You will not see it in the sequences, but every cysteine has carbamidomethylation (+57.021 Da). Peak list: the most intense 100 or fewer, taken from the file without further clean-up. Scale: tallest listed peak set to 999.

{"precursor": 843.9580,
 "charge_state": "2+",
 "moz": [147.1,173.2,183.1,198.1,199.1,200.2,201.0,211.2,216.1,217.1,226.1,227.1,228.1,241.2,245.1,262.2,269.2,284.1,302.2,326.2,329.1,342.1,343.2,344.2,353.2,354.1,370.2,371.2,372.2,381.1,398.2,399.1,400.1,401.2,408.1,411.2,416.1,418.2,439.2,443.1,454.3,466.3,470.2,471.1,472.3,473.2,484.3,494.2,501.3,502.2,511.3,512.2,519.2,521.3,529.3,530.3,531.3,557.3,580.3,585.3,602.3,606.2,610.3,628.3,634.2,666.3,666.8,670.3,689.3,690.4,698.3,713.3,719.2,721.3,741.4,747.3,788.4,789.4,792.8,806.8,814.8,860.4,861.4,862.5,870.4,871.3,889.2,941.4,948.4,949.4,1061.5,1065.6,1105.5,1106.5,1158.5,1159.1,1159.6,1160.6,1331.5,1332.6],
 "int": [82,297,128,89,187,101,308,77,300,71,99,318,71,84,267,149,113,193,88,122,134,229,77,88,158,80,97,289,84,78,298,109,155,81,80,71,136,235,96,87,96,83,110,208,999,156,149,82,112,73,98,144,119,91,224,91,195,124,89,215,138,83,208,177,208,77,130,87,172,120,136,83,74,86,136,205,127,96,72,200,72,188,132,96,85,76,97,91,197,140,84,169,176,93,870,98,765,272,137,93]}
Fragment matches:
* 147.1 = y1
* 173.2 = a2
* 183.1 = b2-H2O
* 201.0 = b2
* 284.1 = b3-H2O
* 302.2 = b3
* 398.2 = b4-H2O
* 416.1 = b4
* 418.2 = y4
* 501.3 = a5
* 511.3 = b5-H2O
* 512.2 = b5-NH3
* 529.3 = b5
* 530.3 = b5 isotope
* 531.3 = y5
* 585.3 = y6-NH3
* 602.3 = y6
* 689.3 = y7
* 788.4 = y8
* 948.4 = y9
* 949.4 = y9 isotope
* 1061.5 = y10
* 1158.5 = y11
Match: SLTNLPICVSAIEAAK
How sure: 0.99
Alternative assignments: none in contention
Formula: C73H127N19O24S
Theoretical neutral mass: 1685.9022 Da
Backbone bonds with an ion: 12 of 15
Protein match: DUF561 domain-containing protein (Tery_4571, Q10W27)
Species: Trichodesmium erythraeum
Order not shown by the fragments: S1-L2, E13-A15

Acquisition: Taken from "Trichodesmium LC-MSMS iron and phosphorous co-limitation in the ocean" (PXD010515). The sample comes from Trichodesmium erythraeum IMS101. Sample details: strain: IMS101. Digestion enzyme: trypsin. Instrument used: Orbitrap Fusion. Fragment tolerance: 0.5 m/z.